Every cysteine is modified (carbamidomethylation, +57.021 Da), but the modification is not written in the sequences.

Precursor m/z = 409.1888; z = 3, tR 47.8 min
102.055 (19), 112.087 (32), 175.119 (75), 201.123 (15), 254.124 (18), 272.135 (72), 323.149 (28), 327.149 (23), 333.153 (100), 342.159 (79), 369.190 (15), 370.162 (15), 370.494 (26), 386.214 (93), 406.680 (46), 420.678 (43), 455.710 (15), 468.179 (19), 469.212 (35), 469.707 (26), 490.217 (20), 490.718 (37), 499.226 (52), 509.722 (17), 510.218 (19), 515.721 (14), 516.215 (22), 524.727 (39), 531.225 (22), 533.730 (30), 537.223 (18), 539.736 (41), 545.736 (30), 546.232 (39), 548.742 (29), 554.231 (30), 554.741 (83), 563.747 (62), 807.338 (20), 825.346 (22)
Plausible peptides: {"VESMLIEPNR with a calcium ion in place of two protons (+37.947 Da) (unlocalised)": "90%"}
Neutral mass: 1224.545 Da
Assigned peaks: y1 at 175.119, y3 at 386.214, y7²⁺ at 455.710, y8²⁺ at 499.226, y8³⁺ at 333.153, y9²⁺ at 563.747, y2-NH3 at 272.135, y3-NH3 at 369.190, y8-H2O²⁺ at 490.217, y9-H2O²⁺ at 554.741, a2 at 201.123, immonium E at 102.055, immonium R-NH3 at 112.087

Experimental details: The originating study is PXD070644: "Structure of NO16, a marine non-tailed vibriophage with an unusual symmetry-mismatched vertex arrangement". The study covers Vibrio anguillarum and Elsinorevirus NO16. Proteins were digested with trypsin. Note that the data were acquired on Orbitrap Exploris 240 with HCD fragmentation.